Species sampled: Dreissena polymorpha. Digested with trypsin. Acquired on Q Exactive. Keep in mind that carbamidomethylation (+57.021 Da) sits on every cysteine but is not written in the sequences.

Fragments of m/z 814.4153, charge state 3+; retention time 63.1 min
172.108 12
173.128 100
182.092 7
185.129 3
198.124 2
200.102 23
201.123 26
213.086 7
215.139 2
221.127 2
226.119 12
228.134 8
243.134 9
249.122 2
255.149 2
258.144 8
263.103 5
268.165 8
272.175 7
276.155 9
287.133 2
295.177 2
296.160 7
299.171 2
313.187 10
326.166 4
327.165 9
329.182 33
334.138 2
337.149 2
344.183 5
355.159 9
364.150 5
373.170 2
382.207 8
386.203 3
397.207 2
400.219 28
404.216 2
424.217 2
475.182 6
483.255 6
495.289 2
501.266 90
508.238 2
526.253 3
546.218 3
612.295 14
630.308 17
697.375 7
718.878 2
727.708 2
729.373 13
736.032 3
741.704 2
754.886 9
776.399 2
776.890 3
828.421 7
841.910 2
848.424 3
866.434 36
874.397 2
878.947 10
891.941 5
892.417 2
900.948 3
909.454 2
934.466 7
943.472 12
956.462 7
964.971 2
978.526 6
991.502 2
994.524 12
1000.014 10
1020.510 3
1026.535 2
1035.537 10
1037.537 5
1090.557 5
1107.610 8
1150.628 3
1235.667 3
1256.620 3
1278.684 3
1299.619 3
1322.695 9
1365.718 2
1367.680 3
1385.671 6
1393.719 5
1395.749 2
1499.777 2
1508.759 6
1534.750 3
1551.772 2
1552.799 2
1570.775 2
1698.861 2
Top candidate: no peptide assigned